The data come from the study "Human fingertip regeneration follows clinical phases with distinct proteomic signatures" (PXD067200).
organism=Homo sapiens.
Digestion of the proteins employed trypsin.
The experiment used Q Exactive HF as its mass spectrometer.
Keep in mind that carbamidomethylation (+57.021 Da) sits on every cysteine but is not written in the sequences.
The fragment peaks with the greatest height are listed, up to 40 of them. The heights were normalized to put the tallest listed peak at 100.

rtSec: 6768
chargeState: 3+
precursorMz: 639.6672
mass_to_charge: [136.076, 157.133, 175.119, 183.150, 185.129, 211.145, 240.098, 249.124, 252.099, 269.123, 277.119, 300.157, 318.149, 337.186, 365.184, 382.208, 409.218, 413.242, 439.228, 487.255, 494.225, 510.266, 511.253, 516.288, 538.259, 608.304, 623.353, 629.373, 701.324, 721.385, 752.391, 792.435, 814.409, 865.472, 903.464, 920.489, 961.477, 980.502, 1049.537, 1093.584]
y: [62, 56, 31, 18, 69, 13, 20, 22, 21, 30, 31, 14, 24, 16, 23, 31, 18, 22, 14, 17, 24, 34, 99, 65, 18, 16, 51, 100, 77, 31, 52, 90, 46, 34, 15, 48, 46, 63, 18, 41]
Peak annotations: {"136.076": "Imm-Y", "175.119": "y(1)", "183.150": "internal PL-CO", "211.145": "internal PL", "249.124": "internal FE-CO", "252.099": "b(2)-NH3", "269.123": "b(2)", "277.119": "internal FE", "365.184": "b(3)-NH3", "382.208": "b(3)", "487.255": "internal EPLF", "494.225": "b(4)-NH3", "511.253": "b(4)", "516.288": "y(4)", "608.304": "b(5)", "629.373": "y(5)", "721.385": "b(6)", "792.435": "y(6)", "903.464": "y(7)-NH3", "920.489": "y(7)", "1049.537": "y(8)"}
Best match: (+26.02)-QNLEPLFEQYINNLR, 0.85
Calculated mass: 1915.9792 Da; Mass error: +0.3 ppm; Cleavages seen: 11 of 14; Precursor neutral mass: 1915.980 Da; Stretches of unproven order: Q1-N2, N12-L14